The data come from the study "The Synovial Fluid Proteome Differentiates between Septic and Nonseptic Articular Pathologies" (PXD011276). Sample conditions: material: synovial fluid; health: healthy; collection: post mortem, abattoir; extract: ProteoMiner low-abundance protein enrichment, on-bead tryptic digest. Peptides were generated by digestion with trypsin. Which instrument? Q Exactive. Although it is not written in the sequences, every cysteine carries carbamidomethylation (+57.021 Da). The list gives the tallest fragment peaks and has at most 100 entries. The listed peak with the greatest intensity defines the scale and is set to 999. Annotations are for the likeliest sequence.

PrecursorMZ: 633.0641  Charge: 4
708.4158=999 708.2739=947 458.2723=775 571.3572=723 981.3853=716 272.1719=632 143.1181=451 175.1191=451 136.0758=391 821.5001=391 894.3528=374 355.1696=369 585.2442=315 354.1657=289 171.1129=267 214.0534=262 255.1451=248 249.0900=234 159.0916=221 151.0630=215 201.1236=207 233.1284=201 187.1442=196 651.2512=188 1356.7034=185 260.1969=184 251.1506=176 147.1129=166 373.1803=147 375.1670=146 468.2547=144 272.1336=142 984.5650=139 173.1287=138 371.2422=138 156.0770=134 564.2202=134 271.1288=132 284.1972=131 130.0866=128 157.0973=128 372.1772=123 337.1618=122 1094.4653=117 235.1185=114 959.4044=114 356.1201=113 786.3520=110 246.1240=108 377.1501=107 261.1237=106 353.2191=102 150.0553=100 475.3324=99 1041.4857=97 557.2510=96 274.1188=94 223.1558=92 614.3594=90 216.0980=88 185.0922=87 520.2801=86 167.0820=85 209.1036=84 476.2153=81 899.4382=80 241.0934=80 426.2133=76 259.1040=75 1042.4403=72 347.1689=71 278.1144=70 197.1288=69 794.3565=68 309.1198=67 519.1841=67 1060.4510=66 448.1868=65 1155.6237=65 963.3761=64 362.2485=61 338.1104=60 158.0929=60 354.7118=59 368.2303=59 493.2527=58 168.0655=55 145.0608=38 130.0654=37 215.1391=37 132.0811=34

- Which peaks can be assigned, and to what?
  175.1191,y(1)
272.1719,y(2)
371.2422,y(3)
458.2723,y(4)
571.3572,y(5)
708.4158,y(6)
354.7118,y(6)++
821.5001,y(7)
984.5650,y(8)
1155.6237,y(10)
1356.7034,y(13)
249.0900,b(2)
377.1501,b(3)
448.1868,b(4)
585.2442,b(5)
959.4044,b(8)
1060.4510,b(9)
158.0929,y(1)-NH3
255.1451,y(2)-NH3
185.0922,b(2)-CH4SO
1042.4403,b(9)-H2O
557.2510,a(5)
241.0934,int. SGN-H2O
259.1040,int. SGN
337.1618,int. QAH
375.1670,int. PYN
476.2153,int. PYNT
136.0758,immonium Y

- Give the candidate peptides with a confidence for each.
  TM[Oxidation]QAHPYNTLGGSGNYLHLSVPR (very high, 99%)

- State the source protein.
  Complement C3 (C3, A0A9L0RG95), residues 512 to 534.

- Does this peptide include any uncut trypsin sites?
  None.

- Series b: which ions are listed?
  b2, b3, b4, b5, b8 and b9.